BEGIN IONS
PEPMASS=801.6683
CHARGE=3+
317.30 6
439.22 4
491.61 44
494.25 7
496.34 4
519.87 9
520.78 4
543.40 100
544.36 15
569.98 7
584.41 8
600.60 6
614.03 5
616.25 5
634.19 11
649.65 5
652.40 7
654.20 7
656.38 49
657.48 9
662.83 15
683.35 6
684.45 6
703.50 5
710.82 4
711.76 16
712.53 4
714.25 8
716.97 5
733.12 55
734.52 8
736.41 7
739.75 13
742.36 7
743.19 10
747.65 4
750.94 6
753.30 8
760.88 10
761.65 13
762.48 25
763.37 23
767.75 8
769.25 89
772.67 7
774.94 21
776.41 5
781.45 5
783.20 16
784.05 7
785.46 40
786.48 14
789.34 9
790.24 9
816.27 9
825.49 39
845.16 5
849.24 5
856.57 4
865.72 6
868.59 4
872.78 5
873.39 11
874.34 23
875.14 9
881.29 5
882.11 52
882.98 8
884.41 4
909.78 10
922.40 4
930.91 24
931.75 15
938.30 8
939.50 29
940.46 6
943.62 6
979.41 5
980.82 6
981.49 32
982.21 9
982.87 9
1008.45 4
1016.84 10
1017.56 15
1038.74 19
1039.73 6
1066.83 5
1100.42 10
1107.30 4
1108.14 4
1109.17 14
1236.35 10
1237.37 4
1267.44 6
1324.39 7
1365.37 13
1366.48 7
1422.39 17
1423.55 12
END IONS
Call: AGS[Phospho]FRDS[Phospho]PEEEGPVELPEAAR
Probability correct: 99%
Chemical formula: C95H149N27O42P2
Precursor mass error: +0.1 ppm
Cleavages seen: 12 of 20
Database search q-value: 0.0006
Assignments:
* 543.40 = y5
* 769.25 = p-98^3
* 882.11 = b16-98^2
* 656.38 = y6
* 491.61 = y9^2
* 785.46 = y7
* 825.49 = b15-98^2
* 981.49 = y9
* 874.34 = b15^2
* 1038.74 = y10
* 1422.39 = b12
* 711.76 = b12^2 or b13-98^2
* 783.20 = b7-98
* 662.83 = b12-98^2
* 544.36 = y5 iso1
* 786.48 = y7 iso1
* 1365.37 = b11
* 1423.55 = b12 iso1
* 634.19 = b11-98^2
* 1236.35 = b10
* 657.48 = y6 iso1
* 519.87 = y10^2
* 714.25 = b6
* 584.41 = y11^2
* 1366.48 = b11 iso1
* 569.98 = b10-98^2
* 784.05 = b7-98 iso1
* 1039.73 = y10 iso1
* 1267.44 = b11-98
* 317.30 = y3
* 683.35 = b11^2
* 979.41 = b17^2
* 616.25 = b6-98
* 881.29 = b7
* 884.41 = y8
* 1237.37 = b10 iso1
* 1107.30 = b9

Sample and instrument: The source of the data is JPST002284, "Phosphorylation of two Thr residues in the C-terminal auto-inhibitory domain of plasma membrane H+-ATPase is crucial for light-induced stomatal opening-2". The sample was sourced from Arabidopsis thaliana. Conditions of this sample: material: guard cell protoplasts; extract: phosphopeptide enrichment (HAMMOC titania). Digest: trypsin. The mass spectrometer was LTQ Orbitrap. Fragment tolerance: 0.5 m/z.